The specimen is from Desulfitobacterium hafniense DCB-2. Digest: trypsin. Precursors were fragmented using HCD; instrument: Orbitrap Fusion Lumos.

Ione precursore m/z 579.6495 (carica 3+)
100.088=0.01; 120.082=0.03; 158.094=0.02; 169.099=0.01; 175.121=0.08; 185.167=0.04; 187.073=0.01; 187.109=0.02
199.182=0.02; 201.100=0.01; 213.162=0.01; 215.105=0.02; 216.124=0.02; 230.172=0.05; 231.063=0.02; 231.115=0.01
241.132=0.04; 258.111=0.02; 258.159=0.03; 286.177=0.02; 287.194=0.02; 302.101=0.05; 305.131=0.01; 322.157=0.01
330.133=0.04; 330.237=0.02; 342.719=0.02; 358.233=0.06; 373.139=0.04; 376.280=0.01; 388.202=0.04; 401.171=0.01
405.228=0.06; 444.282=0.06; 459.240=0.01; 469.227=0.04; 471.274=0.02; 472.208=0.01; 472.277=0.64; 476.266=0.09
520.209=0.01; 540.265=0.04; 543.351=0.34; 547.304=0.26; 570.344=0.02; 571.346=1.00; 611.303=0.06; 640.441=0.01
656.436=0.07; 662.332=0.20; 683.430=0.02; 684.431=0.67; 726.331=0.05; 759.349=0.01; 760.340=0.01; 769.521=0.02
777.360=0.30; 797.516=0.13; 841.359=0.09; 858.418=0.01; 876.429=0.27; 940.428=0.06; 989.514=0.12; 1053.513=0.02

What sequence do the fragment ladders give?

The precursor's neutral mass is 1735.927 Da, given m/z 579.6495 and charge 3+.

With water plus a proton (19.018) as the starting point, the y ladder from the C-terminus reads:
y1 175.121: +156.103 = R
y2 322.157: +147.036 = M(+15.99)
y3 469.227: +147.070 = F
y4 540.265: +71.038 = A
y5 611.303: +71.038 = A
y6 726.331: +115.028 = D
y7 841.359: +115.028 = D
y8 940.428: +99.069 = V
y9 1053.513: +113.085 = L/I
The whole peptide (MH+) lies 683.42 above the last y ion, matching a gap of unknown composition

b series | from N-terminus | start H+ (1.007):
b1 287.194: +286.187 = G with the terminal +229.16
b2 358.233: +71.039 = A
b3 472.277: +114.044 = N
b4 571.346: +99.069 = V
b5 684.431: +113.085 = L/I
b6 797.516: +113.085 = L/I

matched_peptide = (tmt)-GANVLIVDDAAFM(ox)R; calculated_mass = 1735.913 Da. The steps do not tell L from I, so the letters chosen there are not shown by the ladders.

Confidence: very strong
Annotated peaks: 120.082 = Imm-F, 158.094 = y_1-NH3, 175.121 = y_1, 185.167 = int VL-CO, 187.073 = int DA, 187.109 = int VD-CO, 213.162 = int VL, 215.105 = int VD, 230.172 = whole tag, 231.063 = int DD, 258.111 = int DAA, 258.159 = y_2-CH4SO, 287.194 = b_1, 302.101 = int DDA, 305.131 = y_2-NH3, 322.157 = y_2, 330.133 = int VDD, 330.237 = a_2, 358.233 = b_2, 373.139 = int DDAA, 401.171 = int VDDA, 405.228 = y_3-CH4SO, 444.282 = a_3, 469.227 = y_3, 472.277 = b_3, 476.266 = y_4-CH4SO, 540.265 = y_4, 543.351 = a_4, 547.304 = y_5-CH4SO, 571.346 = b_4, 611.303 = y_5, 656.436 = a_5, 662.332 = y_6-CH4SO, 684.431 = b_5, 726.331 = y_6, 769.521 = a_6, 777.360 = y_7-CH4SO, 797.516 = b_6, 841.359 = y_7, 876.429 = y_8-CH4SO, 940.428 = y_8, 989.514 = y_9-CH4SO, 1053.513 = y_9